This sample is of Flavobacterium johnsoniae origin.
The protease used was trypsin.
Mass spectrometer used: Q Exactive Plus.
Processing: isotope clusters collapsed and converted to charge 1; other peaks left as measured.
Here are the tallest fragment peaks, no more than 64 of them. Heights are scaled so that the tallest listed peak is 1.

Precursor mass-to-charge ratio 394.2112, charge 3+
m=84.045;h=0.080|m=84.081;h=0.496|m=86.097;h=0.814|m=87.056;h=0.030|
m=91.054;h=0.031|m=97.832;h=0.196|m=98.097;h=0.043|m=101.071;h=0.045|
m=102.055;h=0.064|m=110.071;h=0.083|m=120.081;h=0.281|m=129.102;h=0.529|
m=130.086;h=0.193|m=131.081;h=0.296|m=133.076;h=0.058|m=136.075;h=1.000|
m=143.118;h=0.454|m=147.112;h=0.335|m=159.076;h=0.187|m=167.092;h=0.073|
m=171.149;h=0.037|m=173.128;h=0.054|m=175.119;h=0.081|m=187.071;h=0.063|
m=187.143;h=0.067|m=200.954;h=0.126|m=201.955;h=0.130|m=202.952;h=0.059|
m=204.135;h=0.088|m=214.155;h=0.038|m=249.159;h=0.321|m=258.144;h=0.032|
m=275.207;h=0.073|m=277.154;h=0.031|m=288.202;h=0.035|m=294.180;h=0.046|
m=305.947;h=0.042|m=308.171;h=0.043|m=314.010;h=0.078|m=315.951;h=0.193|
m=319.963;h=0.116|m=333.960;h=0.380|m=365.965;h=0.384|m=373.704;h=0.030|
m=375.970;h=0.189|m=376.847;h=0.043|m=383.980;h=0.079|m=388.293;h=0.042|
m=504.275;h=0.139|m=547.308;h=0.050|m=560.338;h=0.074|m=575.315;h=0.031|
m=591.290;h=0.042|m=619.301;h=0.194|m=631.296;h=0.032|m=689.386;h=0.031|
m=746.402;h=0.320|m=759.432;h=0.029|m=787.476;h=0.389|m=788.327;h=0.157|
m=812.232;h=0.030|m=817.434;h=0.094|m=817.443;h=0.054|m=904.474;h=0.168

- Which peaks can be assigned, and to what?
  y1 +K at 147.112, y2 +K at 275.207, y3 +I at 388.293, y5 +GD at 560.338, y6 +E at 689.386, y7 +G at 746.402, y7(2+) at 373.704, y8 +A at 817.443, y9 +S at 904.474, b2 +YL at 277.154, y1-H2O at 129.102, y1-NH3 at 130.086, a2 at 249.159, immonium E-H2O at 84.045, immonium K-NH3 at 84.081, immonium L/I at 86.097, immonium E at 102.055, immonium Y at 136.075

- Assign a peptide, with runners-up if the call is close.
  YLSAGEGDIKK
Estimated probability: 0.99
Other candidates: none close

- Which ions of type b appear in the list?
  b2.